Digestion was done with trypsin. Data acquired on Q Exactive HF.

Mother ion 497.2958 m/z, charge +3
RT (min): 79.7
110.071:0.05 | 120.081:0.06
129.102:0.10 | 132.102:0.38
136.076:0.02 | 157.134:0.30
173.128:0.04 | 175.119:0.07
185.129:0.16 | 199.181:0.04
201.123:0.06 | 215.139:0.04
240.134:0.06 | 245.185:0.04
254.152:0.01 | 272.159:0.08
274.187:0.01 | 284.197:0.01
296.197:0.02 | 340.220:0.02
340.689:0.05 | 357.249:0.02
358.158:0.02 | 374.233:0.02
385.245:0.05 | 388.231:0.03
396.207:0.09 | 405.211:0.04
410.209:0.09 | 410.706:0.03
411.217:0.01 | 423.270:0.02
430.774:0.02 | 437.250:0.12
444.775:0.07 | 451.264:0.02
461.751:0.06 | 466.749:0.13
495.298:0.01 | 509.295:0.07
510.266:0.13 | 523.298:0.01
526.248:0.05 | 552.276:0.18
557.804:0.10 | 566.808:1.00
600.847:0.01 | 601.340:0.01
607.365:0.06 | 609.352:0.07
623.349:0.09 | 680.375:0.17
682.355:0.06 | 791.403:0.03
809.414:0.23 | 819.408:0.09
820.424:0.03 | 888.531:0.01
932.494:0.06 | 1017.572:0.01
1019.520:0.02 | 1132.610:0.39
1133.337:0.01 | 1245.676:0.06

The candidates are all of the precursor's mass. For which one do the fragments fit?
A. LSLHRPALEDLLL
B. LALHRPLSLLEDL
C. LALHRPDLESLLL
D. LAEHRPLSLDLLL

Option: A; peptide: LSLHRPALEDLLL.

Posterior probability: 99%
Identified fragments: b10^2+ at 566.808; b10 at 1132.610; y1 at 132.102; AL-28 internal at 157.134; y12-17^2+ at 680.375; AL internal at 185.129; b10-18^2+ at 557.804; b11^2+ at 623.349; b9^2+ at 509.295; b8^2+ at 444.775; b11 at 1245.676; b2 at 201.123; b5 at 607.365; imm. H at 110.071; PALED internal at 526.248; y2 at 245.185; a2 at 173.128; b7^2+ at 388.231; a4 at 423.270; b3-18 at 296.197; b4 at 451.264; LED internal at 358.158; b8 at 888.531; b9 at 1017.572